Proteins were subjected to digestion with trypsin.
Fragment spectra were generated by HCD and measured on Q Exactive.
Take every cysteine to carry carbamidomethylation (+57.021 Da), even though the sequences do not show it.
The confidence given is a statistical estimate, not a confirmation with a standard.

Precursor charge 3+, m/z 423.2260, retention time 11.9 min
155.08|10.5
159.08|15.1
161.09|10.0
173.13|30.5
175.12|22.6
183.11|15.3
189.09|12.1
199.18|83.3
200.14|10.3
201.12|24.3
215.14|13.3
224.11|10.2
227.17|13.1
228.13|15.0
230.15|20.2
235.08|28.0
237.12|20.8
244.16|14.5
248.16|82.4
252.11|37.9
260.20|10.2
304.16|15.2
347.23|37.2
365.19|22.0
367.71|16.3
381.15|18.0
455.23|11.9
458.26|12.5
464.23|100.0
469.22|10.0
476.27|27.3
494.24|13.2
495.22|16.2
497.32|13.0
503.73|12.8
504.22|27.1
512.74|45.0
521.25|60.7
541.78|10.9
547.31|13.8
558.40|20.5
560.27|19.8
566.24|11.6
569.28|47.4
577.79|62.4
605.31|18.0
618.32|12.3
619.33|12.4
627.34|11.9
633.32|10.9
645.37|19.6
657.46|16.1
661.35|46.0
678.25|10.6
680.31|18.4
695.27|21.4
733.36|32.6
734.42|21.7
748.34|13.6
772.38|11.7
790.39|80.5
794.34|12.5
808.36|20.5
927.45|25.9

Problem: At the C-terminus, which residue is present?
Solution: It is lysine (K).

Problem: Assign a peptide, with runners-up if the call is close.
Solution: LLNHENAEVTK
Assignment confidence: confident

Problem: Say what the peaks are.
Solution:
int. VT-CO 173.13
int. VT-H2O 183.11
a2 199.18
int. LN-CO 200.14
int. VT 201.12
int. NH-CO 224.11
b2 227.17
int. LN 228.13
y2-H2O 230.15
y2 248.16
int. NH 252.11
b5++ 304.16
y3 347.23
int. LNH 365.19
int. NHE 381.15
y8-H2O++ 455.23
y4-H2O 458.26
y8++ 464.23
y4 476.27
int. LNHE 494.24
y9-NH3++ 512.74
y9++ 521.25
y5 547.31
y10-NH3++ 569.28
y10++ 577.79
y6 661.35
y7-H2O 772.38
y7 790.39
y8 927.45

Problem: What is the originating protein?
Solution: V-type proton ATPase subunit H (LOC104239628, A0A1U7XNY3, Nicotiana sylvestris), residues 423 to 433 (other genes whose proteins hold it: 2).

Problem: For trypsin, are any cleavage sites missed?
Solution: No missed cleavages.